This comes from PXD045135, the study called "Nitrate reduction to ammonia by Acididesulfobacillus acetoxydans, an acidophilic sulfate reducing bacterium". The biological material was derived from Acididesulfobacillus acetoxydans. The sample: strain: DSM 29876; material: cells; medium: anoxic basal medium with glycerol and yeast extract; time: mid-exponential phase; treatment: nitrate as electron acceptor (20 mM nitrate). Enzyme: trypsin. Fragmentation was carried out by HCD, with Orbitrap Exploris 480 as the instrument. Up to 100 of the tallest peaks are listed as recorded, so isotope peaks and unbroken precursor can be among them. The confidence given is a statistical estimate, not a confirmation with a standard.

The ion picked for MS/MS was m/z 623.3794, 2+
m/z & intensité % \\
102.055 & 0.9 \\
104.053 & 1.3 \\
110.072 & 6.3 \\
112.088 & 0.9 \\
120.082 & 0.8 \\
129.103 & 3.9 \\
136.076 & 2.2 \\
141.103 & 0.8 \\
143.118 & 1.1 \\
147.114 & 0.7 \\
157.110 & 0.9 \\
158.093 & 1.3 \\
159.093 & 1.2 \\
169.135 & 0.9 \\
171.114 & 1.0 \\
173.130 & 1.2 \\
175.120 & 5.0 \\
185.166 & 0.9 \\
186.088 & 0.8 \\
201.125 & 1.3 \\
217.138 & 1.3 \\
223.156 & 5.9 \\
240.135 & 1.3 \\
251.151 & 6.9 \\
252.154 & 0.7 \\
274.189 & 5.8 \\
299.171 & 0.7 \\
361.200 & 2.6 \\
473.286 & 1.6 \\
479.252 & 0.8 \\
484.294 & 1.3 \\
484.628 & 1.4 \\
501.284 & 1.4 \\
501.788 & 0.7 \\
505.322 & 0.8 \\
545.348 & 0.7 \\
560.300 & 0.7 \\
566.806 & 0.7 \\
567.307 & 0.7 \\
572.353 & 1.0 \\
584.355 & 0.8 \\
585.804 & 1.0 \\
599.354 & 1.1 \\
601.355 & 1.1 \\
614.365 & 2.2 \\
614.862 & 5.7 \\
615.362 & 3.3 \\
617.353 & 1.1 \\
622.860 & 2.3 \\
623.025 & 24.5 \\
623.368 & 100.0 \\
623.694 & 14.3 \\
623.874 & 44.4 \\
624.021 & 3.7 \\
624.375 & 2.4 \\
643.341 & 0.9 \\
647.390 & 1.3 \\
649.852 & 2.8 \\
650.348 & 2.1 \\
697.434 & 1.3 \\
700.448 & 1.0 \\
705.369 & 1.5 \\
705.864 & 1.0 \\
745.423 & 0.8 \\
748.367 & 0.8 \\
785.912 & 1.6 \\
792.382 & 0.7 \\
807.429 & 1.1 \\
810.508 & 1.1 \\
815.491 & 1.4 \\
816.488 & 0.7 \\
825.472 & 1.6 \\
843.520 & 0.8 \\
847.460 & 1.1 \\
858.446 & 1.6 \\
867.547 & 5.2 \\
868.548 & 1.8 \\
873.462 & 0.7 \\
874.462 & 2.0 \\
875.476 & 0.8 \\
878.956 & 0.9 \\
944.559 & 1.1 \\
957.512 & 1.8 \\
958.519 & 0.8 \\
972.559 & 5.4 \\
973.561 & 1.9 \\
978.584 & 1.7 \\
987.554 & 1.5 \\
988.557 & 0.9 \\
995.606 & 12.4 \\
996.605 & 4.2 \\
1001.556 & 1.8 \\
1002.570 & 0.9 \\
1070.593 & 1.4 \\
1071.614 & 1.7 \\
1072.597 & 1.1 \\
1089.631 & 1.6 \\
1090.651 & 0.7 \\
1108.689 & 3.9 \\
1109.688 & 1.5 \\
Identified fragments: 175.120 [y1] | 584.355 [y5] | 697.434 [y6] | 867.547 [y8] | 995.606 [y9] | 1108.689 [y10] | 251.151 [b2] | 157.110 [y1-H2O] | 158.093 [y1-NH3] | 978.584 [y9-NH3] | 361.200 [b3-H2O] | 223.156 [a2] | 614.862 [p-NH3++] | 143.118 [GL-CO internal] | 171.114 [GL internal] | 186.088 [QG internal] | 299.171 [LQG internal] | 110.072 [imm H] | 112.088 [imm R-NH3] | 252.154 [b2 13C] | 615.362 [p-NH3++ 13C] | 868.548 [y8 13C] | 996.605 [y9 13C] | 1109.688 [y10 13C]
Proposed peptide: HLQGLLQIAPR
Chance of being right: 0.99
Modified residues: none
Chemical formula: C56H96N18O14
Share of listed intensity explained: 21%
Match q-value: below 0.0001
Species: Acididesulfobacillus acetoxydans
Observed mass: 1244.744 Da
Residues the ladder does not order: G4-L5, Q7-P10
Another precursor seems to contribute: LMWDKVGIQR (2+), giving 473.286 [y4] | 572.353 [y5] | 700.448 [y6] | 1001.556 [y8]